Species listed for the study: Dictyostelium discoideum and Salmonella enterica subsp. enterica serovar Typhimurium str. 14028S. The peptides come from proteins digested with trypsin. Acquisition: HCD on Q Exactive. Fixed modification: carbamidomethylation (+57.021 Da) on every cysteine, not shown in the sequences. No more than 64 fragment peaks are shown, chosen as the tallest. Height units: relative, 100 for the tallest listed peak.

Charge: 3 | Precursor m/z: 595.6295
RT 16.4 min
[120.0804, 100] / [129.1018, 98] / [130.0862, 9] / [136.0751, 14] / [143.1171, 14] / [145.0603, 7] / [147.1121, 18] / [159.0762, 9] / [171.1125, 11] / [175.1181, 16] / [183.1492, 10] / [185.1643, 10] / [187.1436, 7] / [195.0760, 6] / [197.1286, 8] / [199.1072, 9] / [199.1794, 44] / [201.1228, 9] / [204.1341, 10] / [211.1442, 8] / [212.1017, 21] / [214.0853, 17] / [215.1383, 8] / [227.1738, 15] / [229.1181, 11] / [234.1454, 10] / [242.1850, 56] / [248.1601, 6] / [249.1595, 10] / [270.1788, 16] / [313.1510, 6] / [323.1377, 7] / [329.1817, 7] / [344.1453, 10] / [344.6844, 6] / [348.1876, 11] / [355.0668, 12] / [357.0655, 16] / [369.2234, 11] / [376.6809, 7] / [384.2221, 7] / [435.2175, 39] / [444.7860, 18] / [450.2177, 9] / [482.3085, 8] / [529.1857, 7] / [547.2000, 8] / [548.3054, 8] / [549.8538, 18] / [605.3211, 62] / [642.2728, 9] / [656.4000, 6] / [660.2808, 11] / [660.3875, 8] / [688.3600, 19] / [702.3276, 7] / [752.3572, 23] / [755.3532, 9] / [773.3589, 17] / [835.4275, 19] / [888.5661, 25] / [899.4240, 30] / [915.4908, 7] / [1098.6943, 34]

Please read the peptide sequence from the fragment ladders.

The uncharged mass of the precursor at m/z 595.6295 (3+) is 1783.867 Da.

Beginning at water plus a proton (19.018), read the y ions from the C-terminus:
y1 147.1121: +128.0943 = K
y2 234.1454: +87.0333 = S
y3 348.1876: +114.0422 = N
y4 435.2175: +87.0299 = S
y5 548.3054: +113.0879 = L/I
y6 605.3211: +57.0157 = G
y7 752.3572: +147.0361 = M(+15.99)
y8 899.4240: +147.0668 = F
Last y -> MH+ (whole peptide): 885.45 = a stretch that the mass alone does not identify

b fragments, read from the N-terminus, starting with one proton (1.007):
b2 227.1738: +226.1665 = perhaps L/I + L/I
b 702.3276: +475.1538 = a stretch that the mass alone does not identify
b 773.3589: +71.0313 = A

b 773.3589 plus y 899.4240 differs from the neutral mass plus two protons by 113.10 = L/I

Putting the steps together: {226.1665}{475.1538}ALFM(+15.99)GLSNSK. This is not a full sequence. Read L as L or I.

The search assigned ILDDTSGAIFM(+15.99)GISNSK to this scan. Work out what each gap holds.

Gap 226.1665 -> IL (226.168)
Gap 475.1538 -> DDTSG (475.155)
Peptide mass: 1783.866 Da (calculated).

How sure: 99%
Annotated peaks:
* 147.11 = y1
* 234.15 = y2
* 348.19 = y3
* 435.22 = y4
* 548.31 = y5
* 605.32 = y6
* 752.36 = y7
* 376.68 = y7 2+
* 899.42 = y8
* 450.22 = y8 2+
* 227.17 = b2
* 702.33 = b7
* 773.36 = b8
* 129.10 = y1-H2O
* 130.09 = y1-NH3
* 688.36 = y7-CH4SO
* 344.68 = y7-CH4SO 2+
* 835.43 = y8-CH4SO
* 755.35 = b8-H2O
* 199.18 = a2
* 329.18 = int. SGAI
* 344.15 = int. LDD
* 120.08 = immonium F